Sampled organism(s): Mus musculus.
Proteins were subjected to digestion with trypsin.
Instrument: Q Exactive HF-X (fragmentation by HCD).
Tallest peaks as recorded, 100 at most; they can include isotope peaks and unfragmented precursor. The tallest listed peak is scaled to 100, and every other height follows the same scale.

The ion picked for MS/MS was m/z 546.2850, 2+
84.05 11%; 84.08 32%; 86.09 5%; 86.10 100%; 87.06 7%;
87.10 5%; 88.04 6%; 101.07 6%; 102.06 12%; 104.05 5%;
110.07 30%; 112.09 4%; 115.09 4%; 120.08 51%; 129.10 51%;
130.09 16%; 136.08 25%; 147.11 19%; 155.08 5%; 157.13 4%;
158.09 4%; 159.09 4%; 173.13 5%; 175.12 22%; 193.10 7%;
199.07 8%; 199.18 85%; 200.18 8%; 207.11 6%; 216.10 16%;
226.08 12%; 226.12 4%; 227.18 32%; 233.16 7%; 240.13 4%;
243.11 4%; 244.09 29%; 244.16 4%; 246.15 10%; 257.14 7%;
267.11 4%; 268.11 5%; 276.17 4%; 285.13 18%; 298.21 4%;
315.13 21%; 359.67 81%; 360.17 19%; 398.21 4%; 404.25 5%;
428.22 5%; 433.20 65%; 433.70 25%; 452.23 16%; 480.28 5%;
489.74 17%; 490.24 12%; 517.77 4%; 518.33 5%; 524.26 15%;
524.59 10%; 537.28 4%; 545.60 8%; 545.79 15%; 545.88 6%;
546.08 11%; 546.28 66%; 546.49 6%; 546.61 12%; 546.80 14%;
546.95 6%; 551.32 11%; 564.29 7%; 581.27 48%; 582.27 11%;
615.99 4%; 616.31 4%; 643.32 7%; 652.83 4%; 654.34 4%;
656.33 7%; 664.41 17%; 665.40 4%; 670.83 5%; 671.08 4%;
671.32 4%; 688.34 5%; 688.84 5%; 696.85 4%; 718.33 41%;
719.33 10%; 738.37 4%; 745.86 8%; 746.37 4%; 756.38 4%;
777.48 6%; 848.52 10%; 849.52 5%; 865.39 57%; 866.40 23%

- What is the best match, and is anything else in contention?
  {"IIFHENYR": 0.99}

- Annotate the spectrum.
  immonium L/I = 86.10, a(2) = 199.18, y(5)++ = 359.67, y(6)++ = 433.20, y(6) = 865.39, immonium F = 120.08, y(4) = 581.27, y(5) = 718.33, b(2) = 227.18, immonium H = 110.07, immonium Y = 136.08, y(6)++ isotope = 433.70, y(6) isotope = 866.40, y(1) = 175.12, y(5)++ isotope = 360.17, internal FH = 285.13, y(7)++ = 489.74, y(3) = 452.23, immonium E = 102.06, y(7)++ isotope = 490.24, immonium E-H2O = 84.05, y(5) isotope = 719.33, a(2) isotope = 200.18, internal FH-CO = 257.14, immonium N = 87.06, immonium L/I isotope = 87.10, precursor-H2O++ = 537.28, y(1)-NH3 = 158.09, immonium R-NH3 = 112.09
Probable second peptide in the scan: NEAIIFKEK, charge 2, m/z 546.31; its peaks: y(1) = 147.11, b(2) = 244.09, b(3) = 315.13, y(3) = 404.25, b(4) = 428.22, y(4) = 551.32, y(5) = 664.41